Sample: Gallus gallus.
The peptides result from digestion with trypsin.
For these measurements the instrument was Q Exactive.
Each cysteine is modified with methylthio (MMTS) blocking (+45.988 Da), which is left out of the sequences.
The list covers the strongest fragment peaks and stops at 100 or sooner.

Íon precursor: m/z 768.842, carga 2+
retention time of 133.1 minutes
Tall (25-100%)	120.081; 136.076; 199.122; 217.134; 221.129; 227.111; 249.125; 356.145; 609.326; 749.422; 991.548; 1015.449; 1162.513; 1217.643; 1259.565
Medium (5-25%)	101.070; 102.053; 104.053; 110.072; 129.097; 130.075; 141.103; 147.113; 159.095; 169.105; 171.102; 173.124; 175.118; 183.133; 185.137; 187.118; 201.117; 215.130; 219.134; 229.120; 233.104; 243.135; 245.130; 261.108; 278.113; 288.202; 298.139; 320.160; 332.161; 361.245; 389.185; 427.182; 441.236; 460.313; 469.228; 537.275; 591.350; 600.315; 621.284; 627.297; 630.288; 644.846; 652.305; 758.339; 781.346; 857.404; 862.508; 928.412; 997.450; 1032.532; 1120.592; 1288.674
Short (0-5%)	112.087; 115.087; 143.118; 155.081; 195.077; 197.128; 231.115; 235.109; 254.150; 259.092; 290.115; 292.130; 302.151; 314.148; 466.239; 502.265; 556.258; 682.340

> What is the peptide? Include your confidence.
1. YNPFSFEDAFGSR, 99%

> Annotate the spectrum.
mz,ion
102.05,imm(E)
112.09,imm(R-NH3)
120.08,imm(F)
136.08,imm(Y)
175.12,y1
278.11,b2
292.13,internal-FGS
314.15,internal-PFS-H2O
332.16,internal-PFS
466.24,y4
537.28,y5
621.28,y11-H2O 2+
630.29,y11 2+
652.31,y6
781.35,y7
928.41,y8
1015.45,y9
1162.51,y10
1259.57,y11
Probable second peptide in the scan: TFAPEEISAMVLTK (2+, m/z 768.90): y1 147.11, b2 249.13, b3 320.16, y3 361.25, y4 460.31, y5 591.35, y7 749.42, y8 862.51, y9 991.55, y10 1120.59, y11 1217.64, y12 1288.67